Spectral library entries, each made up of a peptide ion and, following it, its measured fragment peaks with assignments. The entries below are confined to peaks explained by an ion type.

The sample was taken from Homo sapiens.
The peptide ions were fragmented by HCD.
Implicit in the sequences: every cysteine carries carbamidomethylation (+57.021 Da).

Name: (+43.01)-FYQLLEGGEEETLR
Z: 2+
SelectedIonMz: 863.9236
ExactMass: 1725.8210
mzs: [101.071, 120.081, 136.076, 163.087, 175.119, 191.081, 214.154, 242.149, 244.092, 292.129, 354.145, 371.240, 389.250, 405.212, 465.179, 482.203, 518.291, 595.288, 647.339, 833.401, 872.409, 890.423, 1001.452, 1019.464, 1114.537, 1132.546, 1245.630]
intensities: [7, 17, 60, 22, 23, 29, 6, 10, 10, 63, 35, 17, 11, 7, 6, 45, 13, 25, 14, 27, 14, 100, 24, 76, 7, 75, 45]
label: ["imm. Q", "imm. F", "imm. Y", "a1", "y1", "b1", "internal-QL-CO", "internal-QL", "internal-EGG", "internal-YQ", "b2", "y3-H2O", "y3", "internal-YQL", "b3-NH3", "b3", "y4", "b4", "y5", "y7", "y8-H2O", "y8", "y9-H2O", "y9", "y10-H2O", "y10", "y11"]
Est. probability: 99%

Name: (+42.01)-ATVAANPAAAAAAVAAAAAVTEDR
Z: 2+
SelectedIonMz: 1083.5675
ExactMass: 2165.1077
mzs: [175.120, 197.091, 296.159, 314.171, 385.209, 456.248, 520.237, 570.290, 619.304, 690.339, 721.350, 761.376, 809.411, 832.415, 880.451, 903.457, 974.490, 1073.556, 1144.593, 1215.648, 1286.662, 1357.697, 1428.742, 1596.835]
intensities: [7, 5, 12, 62, 79, 50, 12, 8, 8, 10, 8, 13, 12, 12, 24, 23, 37, 33, 26, 14, 29, 32, 12, 100]
label: ["y1", "b2-H2O", "b3-H2O", "b3", "b4", "b5", "y4", "b6", "y5", "y6", "b8-NH3", "y7", "b9", "y8", "b10", "y9", "y10", "y11", "y12", "y13", "y14", "y15", "y16", "y18"]
Est. probability: 99%